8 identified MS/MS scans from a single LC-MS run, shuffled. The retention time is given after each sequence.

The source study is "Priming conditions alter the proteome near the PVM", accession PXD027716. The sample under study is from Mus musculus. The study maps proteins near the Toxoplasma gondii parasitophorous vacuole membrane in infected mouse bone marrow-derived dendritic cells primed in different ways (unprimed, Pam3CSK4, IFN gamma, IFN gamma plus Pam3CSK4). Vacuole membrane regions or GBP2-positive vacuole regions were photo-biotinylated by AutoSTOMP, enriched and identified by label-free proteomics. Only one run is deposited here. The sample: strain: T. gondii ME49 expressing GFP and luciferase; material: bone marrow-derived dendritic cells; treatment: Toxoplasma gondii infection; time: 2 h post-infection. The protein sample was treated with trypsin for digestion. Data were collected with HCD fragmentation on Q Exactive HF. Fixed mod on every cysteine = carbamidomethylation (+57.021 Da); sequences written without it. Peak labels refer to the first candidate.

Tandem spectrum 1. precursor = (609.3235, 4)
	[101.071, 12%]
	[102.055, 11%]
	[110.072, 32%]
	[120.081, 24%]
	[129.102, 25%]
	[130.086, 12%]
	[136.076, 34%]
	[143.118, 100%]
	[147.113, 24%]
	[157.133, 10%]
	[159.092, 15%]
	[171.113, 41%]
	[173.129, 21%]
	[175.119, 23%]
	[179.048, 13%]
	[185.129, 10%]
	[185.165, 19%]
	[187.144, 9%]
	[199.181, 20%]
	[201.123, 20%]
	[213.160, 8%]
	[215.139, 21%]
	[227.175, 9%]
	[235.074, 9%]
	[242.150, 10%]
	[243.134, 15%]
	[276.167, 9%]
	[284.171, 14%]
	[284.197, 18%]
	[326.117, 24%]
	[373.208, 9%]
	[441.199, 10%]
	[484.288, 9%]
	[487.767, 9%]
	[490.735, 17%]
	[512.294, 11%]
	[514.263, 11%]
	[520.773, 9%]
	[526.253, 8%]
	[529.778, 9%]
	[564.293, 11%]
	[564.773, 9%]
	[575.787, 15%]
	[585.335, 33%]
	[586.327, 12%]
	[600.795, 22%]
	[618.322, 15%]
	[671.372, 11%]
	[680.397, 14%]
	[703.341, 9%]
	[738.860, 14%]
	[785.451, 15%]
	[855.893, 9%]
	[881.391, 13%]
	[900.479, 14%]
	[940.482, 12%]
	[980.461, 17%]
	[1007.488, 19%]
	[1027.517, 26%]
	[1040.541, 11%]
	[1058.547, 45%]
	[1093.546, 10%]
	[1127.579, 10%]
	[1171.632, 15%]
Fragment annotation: [(101.07, "imm Q"), (110.07, "imm H"), (129.10, "y1-18"), (130.09, "y1-17"), (143.12, "a2"), (147.11, "y1"), (157.13, "int(LA-28)"), (171.11, "b2"), (173.13, "int(SI-28)"), (185.13, "int(LA)"), (185.17, "int(VL-28)"), (187.14, "int(IT-28)"), (199.18, "int(LI-28)"), (201.12, "int(SI)"), (213.16, "int(VL)"), (215.14, "int(IT)"), (227.18, "int(LI)"), (242.15, "b3"), (284.17, "y2"), (284.20, "int(LIG)"), (484.29, "y4"), (520.77, "y10-18(2+)"), (526.25, "b10(2+)"), (529.78, "y10(2+)"), (575.79, "b11(2+)"), (585.34, "y5"), (785.45, "y7"), (900.48, "y8"), (1040.54, "y10-18"), (1058.55, "y10"), (1171.63, "y11")]
Assignment: GLAM(+15.99)QHPATQVLIGTDSITSLHK
Certainty: 99%
Other contenders: none in contention
Recorded at 47.0 min

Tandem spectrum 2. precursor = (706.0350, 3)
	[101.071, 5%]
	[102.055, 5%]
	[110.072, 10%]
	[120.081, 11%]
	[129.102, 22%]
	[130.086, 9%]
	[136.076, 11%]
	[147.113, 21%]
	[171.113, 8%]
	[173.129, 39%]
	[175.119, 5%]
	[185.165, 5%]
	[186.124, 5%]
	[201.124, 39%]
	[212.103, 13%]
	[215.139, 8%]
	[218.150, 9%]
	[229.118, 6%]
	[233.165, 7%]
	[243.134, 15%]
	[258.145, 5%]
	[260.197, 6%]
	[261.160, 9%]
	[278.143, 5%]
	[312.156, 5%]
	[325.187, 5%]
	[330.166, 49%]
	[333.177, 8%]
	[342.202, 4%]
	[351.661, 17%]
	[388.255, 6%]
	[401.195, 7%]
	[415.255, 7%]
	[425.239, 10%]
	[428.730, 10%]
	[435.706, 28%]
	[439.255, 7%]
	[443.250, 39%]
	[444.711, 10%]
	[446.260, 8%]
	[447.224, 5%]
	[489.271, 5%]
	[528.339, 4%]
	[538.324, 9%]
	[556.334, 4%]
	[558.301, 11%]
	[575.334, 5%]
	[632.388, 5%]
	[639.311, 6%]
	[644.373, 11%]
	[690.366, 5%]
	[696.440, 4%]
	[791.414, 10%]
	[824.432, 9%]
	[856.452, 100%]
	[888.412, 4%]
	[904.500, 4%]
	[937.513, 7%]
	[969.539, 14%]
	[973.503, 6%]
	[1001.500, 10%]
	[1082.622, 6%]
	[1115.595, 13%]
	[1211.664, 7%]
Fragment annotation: [(102.06, "imm E"), (110.07, "imm H"), (120.08, "imm F"), (129.10, "y1-18"), (130.09, "y1-17"), (147.11, "y1"), (258.15, "y2-18"), (278.14, "b4(2+)"), (325.19, "int(LPN)"), (342.20, "int(VIE)"), (351.66, "b5(2+)"), (401.20, "b6(2+)"), (435.71, "b7-18(2+)"), (444.71, "b7(2+)"), (447.22, "int(M(+15.99)VSL)"), (558.30, "y10(2+)"), (575.33, "y5"), (690.37, "y6"), (791.41, "y7"), (888.41, "b7"), (904.50, "y8"), (973.50, "a8"), (1001.50, "b8"), (1115.60, "y10")]
Assignment: RHNFM(+15.99)VSLPNITDSVIEK
Certainty: 99%
Other contenders: none in contention
Further peaks fit a co-eluting peptide: TVELLPDGAANLAK, charge 2, m/z 706.39; its peaks: b2 201.12, y2 218.15, b3 330.17, b4 443.25, b5 556.33, y7 644.37, y9 856.45, y10 969.54, y11 1082.62, y12 1211.66
Recorded at 52.1 min

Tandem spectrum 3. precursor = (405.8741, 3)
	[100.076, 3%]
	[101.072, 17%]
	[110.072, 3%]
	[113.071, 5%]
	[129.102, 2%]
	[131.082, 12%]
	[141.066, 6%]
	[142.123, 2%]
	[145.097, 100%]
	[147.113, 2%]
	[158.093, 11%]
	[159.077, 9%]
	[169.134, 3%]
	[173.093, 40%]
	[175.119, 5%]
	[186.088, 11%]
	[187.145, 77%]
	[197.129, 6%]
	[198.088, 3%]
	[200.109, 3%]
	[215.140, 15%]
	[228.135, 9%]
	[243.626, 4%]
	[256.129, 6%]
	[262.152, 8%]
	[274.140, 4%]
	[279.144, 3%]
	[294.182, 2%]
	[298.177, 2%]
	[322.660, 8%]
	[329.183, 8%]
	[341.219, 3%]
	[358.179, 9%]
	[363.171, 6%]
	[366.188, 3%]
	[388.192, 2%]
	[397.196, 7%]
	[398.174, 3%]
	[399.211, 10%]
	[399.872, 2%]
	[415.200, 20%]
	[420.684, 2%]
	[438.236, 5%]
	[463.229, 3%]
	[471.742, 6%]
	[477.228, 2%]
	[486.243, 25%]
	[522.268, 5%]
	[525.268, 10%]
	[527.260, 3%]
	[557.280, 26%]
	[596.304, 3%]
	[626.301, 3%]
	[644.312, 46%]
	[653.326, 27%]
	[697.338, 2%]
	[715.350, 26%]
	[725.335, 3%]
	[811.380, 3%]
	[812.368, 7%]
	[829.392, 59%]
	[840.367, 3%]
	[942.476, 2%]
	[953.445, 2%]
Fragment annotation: [(110.07, "imm H"), (131.08, "int(AS-28)"), (141.07, "int(AS-18)"), (145.10, "a2"), (158.09, "y1-17"), (159.08, "int(AS)"), (173.09, "b2"), (175.12, "y1"), (186.09, "int(NA)"), (187.15, "int(TI-28)"), (197.13, "int(TI-18)"), (200.11, "y3(2+)"), (215.14, "int(TI)"), (228.14, "int(IN)"), (243.63, "y4(2+)"), (256.13, "b3-18"), (262.15, "y2"), (274.14, "b3"), (279.14, "y5(2+)"), (322.66, "y6(2+)"), (329.18, "int(TIN)"), (358.18, "y7(2+)"), (399.21, "y3"), (399.87, "precursor-18(3+)"), (415.20, "y8(2+)"), (463.23, "y9-17(2+)"), (471.74, "y9(2+)"), (486.24, "y4"), (522.27, "y10(2+)"), (557.28, "y5"), (626.30, "y6-18"), (644.31, "y6"), (697.34, "y7-18"), (715.35, "y7"), (811.38, "y8-18"), (812.37, "y8-17"), (829.39, "y8"), (942.48, "y9")]
Assignment: TATINASASHSR
Certainty: 99%
Other contenders: none in contention
Recorded at 14.2 min

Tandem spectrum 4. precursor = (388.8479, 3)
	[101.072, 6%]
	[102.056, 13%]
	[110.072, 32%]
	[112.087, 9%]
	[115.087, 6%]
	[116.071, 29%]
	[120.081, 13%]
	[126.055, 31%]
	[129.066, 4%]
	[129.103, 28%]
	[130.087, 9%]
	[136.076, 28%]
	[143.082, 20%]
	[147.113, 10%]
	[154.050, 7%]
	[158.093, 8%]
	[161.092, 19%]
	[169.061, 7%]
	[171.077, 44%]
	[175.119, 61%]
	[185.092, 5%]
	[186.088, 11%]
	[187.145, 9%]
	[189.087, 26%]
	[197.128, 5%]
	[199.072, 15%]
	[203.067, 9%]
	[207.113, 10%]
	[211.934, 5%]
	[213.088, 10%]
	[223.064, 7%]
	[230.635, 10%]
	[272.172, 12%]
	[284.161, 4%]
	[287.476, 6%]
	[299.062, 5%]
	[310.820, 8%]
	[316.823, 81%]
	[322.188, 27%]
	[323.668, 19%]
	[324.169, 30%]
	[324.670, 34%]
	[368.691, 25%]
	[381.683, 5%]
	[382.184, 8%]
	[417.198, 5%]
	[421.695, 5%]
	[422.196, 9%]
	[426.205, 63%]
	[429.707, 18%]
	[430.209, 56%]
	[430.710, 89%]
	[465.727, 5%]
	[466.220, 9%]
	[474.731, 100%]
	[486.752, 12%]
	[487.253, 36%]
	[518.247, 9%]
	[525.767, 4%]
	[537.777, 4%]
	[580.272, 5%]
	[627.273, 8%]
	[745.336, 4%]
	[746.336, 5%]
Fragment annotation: [(102.06, "a1"), (112.09, "imm R-17"), (120.08, "imm F"), (158.09, "y1-17"), (175.12, "y1"), (189.09, "a2"), (199.07, "b2-18"), (316.82, "y7(3+)"), (322.19, "y2"), (368.69, "y5(2+)"), (417.20, "y6-18(2+)"), (426.21, "y6(2+)"), (465.73, "y7-18(2+)"), (466.22, "y7-17(2+)"), (474.73, "y7(2+)"), (518.25, "y8(2+)"), (580.27, "y4"), (627.27, "int(PDREE)")]
Assignment: ESPDREEFR
Certainty: 99%
Other contenders: none in contention
Recorded at 19.3 min

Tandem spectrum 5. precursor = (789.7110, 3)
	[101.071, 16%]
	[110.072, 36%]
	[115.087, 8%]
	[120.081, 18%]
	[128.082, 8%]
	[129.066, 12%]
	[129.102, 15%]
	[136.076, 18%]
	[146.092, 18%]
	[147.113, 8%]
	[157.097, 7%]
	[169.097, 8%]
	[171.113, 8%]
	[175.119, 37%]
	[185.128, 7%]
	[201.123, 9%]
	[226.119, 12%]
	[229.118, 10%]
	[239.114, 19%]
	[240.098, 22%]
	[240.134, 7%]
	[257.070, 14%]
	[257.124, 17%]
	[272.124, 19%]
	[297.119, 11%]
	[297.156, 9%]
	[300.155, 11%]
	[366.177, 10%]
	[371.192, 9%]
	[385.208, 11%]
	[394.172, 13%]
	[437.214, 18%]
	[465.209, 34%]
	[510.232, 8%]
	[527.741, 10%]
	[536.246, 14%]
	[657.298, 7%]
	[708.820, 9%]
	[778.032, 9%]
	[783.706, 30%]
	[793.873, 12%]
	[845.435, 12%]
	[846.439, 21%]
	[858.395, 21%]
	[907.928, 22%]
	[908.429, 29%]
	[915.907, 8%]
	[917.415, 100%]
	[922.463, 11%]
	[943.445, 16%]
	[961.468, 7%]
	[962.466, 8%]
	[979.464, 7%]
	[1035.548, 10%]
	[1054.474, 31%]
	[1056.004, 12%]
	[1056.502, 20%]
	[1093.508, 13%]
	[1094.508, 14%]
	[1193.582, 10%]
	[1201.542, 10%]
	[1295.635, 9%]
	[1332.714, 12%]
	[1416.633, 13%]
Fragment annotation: [(101.07, "a1"), (110.07, "imm H"), (120.08, "imm F"), (136.08, "imm Y"), (169.10, "int(PA)"), (171.11, "int(AV)"), (175.12, "y1"), (201.12, "int(VE-28)"), (226.12, "int(GPA)"), (229.12, "int(VE)"), (239.11, "b2-18"), (240.10, "b2-17"), (240.13, "int(PAA)"), (257.12, "b2"), (297.12, "b3-17"), (297.16, "int(GPAA)"), (300.16, "int(AVE)"), (371.19, "int(AAVE)"), (394.17, "b4-17"), (465.21, "b5-17"), (510.23, "y4"), (527.74, "y8(2+)"), (536.25, "b6-17"), (657.30, "y5"), (708.82, "y11(2+)"), (783.71, "precursor-18(3+)"), (793.87, "y13(2+)"), (858.40, "y14(2+)"), (907.93, "y15(2+)"), (908.43, "y15(2+) M+1"), (917.42, "y7"), (943.45, "y16(2+)"), (1054.47, "y8"), (1056.00, "y19(2+)"), (1056.50, "y19(2+) M+1"), (1201.54, "y9"), (1295.64, "b13-18"), (1416.63, "y11")]
Assignment: QQGPAAVEAVNTFHPYFYGDR
Certainty: 99%
Other contenders: none in contention
Recorded at 56.2 min

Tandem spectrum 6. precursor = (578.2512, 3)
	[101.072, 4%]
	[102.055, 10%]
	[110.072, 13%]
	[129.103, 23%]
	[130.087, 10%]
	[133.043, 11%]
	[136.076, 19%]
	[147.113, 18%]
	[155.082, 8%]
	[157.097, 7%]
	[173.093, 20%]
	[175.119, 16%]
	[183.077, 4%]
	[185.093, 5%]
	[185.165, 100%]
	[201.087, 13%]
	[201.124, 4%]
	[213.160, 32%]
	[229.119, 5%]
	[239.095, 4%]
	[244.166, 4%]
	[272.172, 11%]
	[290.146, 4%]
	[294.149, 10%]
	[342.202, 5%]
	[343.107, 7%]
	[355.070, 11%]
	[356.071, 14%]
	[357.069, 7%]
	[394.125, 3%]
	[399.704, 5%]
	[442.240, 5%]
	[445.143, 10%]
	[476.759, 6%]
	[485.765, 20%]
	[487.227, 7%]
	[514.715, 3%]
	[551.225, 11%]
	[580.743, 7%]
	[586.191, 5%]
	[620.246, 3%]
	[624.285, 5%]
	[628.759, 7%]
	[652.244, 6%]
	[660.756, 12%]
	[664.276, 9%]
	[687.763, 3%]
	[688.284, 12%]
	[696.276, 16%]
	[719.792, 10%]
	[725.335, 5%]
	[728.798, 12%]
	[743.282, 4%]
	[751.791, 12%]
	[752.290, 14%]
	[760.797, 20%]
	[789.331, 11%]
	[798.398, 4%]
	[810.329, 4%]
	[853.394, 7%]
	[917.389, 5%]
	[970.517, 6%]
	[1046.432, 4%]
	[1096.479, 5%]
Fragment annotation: [(101.07, "imm Q"), (102.06, "imm E"), (110.07, "imm H"), (133.04, "imm C(cam)"), (173.09, "int(EA-28)"), (175.12, "y1"), (183.08, "int(EA-18)"), (185.17, "a2"), (201.09, "int(EA)"), (201.12, "int(VE-28)"), (213.16, "b2"), (229.12, "int(VE)"), (290.15, "y2"), (342.20, "b3"), (487.23, "y4-64"), (514.72, "y8-18(2+)"), (551.23, "y4"), (580.74, "y9(2+)"), (624.29, "y5-64"), (628.76, "y10-64(2+)"), (652.24, "y10-17(2+)"), (660.76, "y10(2+)"), (664.28, "y11-64(2+)"), (687.76, "y11-17(2+)"), (688.28, "y5"), (696.28, "y11(2+)"), (725.34, "y6-64"), (728.80, "y12-64(2+)"), (751.79, "y12-18(2+)"), (752.29, "y12-17(2+)"), (760.80, "y12(2+)"), (789.33, "y6"), (810.33, "y13(2+)"), (853.39, "y7-64"), (917.39, "y7"), (1046.43, "y8"), (1096.48, "y9-64")]
Assignment: LVEACNEQTHNM(+15.99)DR
Certainty: 99%
Other contenders: none in contention
Recorded at 17.4 min

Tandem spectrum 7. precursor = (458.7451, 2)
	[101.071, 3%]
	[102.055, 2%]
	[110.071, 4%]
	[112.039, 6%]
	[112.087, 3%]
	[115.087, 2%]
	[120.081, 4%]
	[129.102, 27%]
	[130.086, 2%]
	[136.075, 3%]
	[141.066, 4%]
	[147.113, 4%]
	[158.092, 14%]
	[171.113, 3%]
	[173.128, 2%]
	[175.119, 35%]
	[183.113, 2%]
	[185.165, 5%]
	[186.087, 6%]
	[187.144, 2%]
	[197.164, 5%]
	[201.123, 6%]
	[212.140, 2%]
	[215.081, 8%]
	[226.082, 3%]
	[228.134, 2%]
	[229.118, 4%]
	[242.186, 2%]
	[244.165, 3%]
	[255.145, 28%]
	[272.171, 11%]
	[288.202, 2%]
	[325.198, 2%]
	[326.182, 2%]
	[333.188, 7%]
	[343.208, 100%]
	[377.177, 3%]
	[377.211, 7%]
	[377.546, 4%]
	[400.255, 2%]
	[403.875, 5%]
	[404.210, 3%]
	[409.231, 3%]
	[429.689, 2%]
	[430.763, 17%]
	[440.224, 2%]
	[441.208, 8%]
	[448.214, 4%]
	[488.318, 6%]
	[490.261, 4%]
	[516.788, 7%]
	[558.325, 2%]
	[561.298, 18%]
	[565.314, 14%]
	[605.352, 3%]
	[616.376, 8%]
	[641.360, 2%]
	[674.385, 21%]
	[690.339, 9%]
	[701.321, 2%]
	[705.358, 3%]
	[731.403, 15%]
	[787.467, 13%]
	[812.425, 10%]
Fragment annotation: [(101.07, "imm Q"), (112.09, "imm R-17"), (158.09, "a2"), (175.12, "y1"), (186.09, "b2"), (288.20, "y2"), (488.32, "y4"), (616.38, "y5"), (731.40, "y6")]
Assignment: NADQSLIR
Certainty: 99%
Other contenders: none in contention
Further peaks fit a co-eluting peptide: KLILDSAR, charge 2, m/z 458.28; its peaks: b2 242.19, y3 333.19, y4 448.21, y5 561.30, y6 674.39, y7 787.47
Recorded at 23.7 min

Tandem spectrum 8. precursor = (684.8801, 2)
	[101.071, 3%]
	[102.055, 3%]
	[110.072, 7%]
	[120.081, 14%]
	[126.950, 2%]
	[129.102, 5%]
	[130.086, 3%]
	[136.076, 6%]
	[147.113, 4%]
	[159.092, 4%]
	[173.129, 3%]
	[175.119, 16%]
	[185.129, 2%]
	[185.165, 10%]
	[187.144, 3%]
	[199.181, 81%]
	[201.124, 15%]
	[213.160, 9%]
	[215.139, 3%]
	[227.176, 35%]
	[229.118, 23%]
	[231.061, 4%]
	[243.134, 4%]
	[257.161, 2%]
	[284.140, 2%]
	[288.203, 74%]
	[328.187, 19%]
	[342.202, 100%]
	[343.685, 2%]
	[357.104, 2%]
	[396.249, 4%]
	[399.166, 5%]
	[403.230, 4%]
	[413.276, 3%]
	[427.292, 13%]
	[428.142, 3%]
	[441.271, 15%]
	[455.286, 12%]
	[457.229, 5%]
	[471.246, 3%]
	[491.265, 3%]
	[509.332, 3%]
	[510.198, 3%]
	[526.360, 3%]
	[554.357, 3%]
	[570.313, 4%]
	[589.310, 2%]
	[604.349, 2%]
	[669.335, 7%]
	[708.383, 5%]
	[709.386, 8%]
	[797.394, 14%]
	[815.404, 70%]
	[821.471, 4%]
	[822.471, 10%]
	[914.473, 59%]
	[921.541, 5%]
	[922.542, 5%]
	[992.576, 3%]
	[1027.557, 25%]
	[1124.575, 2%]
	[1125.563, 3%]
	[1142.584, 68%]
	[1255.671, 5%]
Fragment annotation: [(102.06, "imm E"), (159.09, "imm W"), (175.12, "y1"), (185.17, "int(LV-28)"), (199.18, "a2"), (201.12, "int(LD-28)"), (213.16, "int(LV)"), (227.18, "b2"), (229.12, "int(LD)"), (284.14, "int(PW)"), (288.20, "y2"), (328.19, "int(DLV)"), (342.20, "b3"), (343.69, "y5(2+)"), (399.17, "int(PWD)"), (403.23, "y3"), (427.29, "a4"), (441.27, "int(LDLV)"), (455.29, "b4"), (457.23, "int(DLVE)"), (526.36, "a5"), (554.36, "b5"), (589.31, "y4"), (669.34, "y5-17"), (797.39, "y6-18"), (815.40, "y6"), (914.47, "y7"), (1027.56, "y8"), (1124.58, "y9-18"), (1125.56, "y9-17"), (1142.58, "y9"), (1255.67, "y10")]
Assignment: LLDLVEPWDLR
Certainty: 99%
Other contenders: none in contention
Recorded at 65.3 min